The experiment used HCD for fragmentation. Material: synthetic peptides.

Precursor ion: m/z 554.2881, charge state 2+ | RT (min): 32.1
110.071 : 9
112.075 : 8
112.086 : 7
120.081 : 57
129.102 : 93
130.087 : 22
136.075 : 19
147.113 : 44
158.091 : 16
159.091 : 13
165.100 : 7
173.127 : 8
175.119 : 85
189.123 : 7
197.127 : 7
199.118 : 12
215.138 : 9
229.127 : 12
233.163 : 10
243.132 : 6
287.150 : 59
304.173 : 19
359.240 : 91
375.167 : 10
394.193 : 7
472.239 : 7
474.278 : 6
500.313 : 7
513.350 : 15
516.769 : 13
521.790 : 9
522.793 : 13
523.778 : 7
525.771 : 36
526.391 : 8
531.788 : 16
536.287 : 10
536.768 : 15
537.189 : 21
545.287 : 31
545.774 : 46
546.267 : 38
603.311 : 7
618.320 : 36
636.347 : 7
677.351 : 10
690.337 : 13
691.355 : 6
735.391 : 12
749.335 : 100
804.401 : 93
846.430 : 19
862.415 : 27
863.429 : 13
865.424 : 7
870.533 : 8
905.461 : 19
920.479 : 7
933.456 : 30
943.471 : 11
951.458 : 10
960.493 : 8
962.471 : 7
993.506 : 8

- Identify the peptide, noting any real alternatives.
  FRWGSDLAR
Estimated confidence: 0.99
Other candidates: -

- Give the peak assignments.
  112.086	R-NH3 immonium
120.081	F immonium
158.091	y1-NH3
159.091	W immonium
175.119	y1
229.127	y2-NH3
287.150	b2-NH3
304.173	b2
359.240	y3
375.167	b6++
394.193	y7-NH3++
472.239	b3-H2O
545.287	parent-H2O++
545.774	parent-NH3++
618.320	y6
749.335	b6
804.401	y7
862.415	b7
905.461	a8
933.456	b8
943.471	y8-NH3
960.493	y8

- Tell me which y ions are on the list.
  y1, y3, y6, y7 and y8.

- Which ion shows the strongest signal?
  m/z 749.335 is due to b6, that is, the first 6 residues (FRWGSD), charge 1+.